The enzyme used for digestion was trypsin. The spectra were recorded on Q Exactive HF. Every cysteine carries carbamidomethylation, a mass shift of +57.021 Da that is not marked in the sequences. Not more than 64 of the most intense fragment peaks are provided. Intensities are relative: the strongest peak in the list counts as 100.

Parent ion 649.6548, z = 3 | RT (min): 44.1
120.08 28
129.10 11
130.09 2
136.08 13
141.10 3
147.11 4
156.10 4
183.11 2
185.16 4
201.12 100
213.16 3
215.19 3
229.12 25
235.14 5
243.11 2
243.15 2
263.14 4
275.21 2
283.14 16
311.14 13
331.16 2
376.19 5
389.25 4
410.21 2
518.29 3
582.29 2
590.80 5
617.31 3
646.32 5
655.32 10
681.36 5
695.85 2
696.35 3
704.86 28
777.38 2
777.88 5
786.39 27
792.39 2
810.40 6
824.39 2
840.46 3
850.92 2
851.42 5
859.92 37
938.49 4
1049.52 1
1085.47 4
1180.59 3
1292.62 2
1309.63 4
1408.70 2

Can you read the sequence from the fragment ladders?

Neutral mass 1945.943 Da (precursor m/z 649.6548, 3+).

From a start of water plus a proton (19.018), the y ions read from the C-terminal end:
y1 147.11: +128.09 = K
y2 275.21: +128.10 = K
y3 389.25: +114.04 = N
y4 518.29: +129.04 = E
y5 681.36: +163.07 = Y
y6 810.40: +129.04 = E
y7 938.49: +128.09 = K
y9 1180.59: +242.10 = a gap, perhaps N + Q
y10 1309.63: +129.04 = E
y11 1408.70: +99.07 = V
Remaining mass between the last y ion and MH+: 538.25 = a gap (residues unknown)

In the b series, reading runs from the N-terminus and begins at a proton (1.007):
b2 229.12: +228.11 = a gap, perhaps D + L/I, or E + V, or M + P
b3 376.19: +147.07 = F

The complement of y 1408.70 lies 163.07 from b 376.19: Y

So far the sequence reads [228.11]FYVE[242.10]KEYENKK, with masses in place of the unread parts.

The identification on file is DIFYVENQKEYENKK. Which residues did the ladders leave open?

- DI: calculated 228.111, observed 228.11
- NQ: calculated 242.102, observed 242.10
Calculated mass 1945.942 Da; observed 1945.943 Da.

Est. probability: 99%
Ion assignments: 201.12: a2; 859.92: y13^2; 120.08: Imm-F; 704.86: y11^2; 786.39: y12^2; 229.12: b2; 283.14: internal FY-28; 311.14: internal FY; 136.08: Imm-Y; 129.10: y1-18; 655.32: y10^2; 810.40: y6; 851.42: y13-17^2; 376.19: b3; 235.14: internal YV-28; 646.32: y10-18^2; 777.88: y12-17^2; 590.80: y9^2; 681.36: y5; 1309.63: y10; 147.11: y1; 389.25: y3; 938.49: y7; 263.14: internal YV; 696.35: y11-17^2; 1180.59: y9; 518.29: y4; 130.09: y1-17; 582.29: y9-17^2; 850.92: y13-18^2; 410.21: internal FYV; 792.39: y6-18; 777.38: y12-18^2; 243.11: internal NQ; 275.21: y2; 1408.70: y11; 1292.62: y10-17; 243.15: internal NK; 695.85: y11-18^2; 1049.52: y8-17